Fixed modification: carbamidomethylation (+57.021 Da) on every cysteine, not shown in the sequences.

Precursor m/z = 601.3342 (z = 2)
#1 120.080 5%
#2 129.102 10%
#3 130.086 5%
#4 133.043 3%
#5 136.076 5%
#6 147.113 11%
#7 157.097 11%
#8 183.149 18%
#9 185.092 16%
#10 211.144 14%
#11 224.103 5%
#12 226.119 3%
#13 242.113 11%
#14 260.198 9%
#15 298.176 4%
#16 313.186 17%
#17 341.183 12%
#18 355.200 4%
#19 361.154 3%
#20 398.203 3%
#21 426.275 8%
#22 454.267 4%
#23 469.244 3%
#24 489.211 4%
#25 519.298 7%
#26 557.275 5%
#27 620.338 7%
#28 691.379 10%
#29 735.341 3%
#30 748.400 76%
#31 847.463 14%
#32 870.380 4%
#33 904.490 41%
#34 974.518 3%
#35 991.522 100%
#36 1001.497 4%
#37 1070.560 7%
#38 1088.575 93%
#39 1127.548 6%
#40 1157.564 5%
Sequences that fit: {"LPSGVGATCVLK": "99%"}
Elemental formula: C52H92N14O16S; Mass error: +0.2 ppm; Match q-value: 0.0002
Peak assignments: 129.102: y1-H2O; 130.086: y1-NH3; 133.043: immonium C(cam); 147.113: y1; 157.097: int. GV; 183.149: a2; 185.092: int. PS; 211.144: b2; 224.103: int. PSG-H2O; 242.113: int. PSG; 260.198: y2; 298.176: b3; 341.183: int. PSGV; 355.200: b4; 361.154: int. TCV; 398.203: int. PSGVG; 454.267: b5; 519.298: y4; 620.338: y5; 691.379: y6; 748.400: y7; 847.463: y8; 904.490: y9; 991.522: y10; 1070.560: y11-H2O; 1088.575: y11

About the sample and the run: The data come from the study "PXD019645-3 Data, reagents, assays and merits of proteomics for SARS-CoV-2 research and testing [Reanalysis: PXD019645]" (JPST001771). The sample: material: cells. Digestion enzyme: trypsin. The mass spectrometer used for acquisition was Orbitrap Fusion Lumos.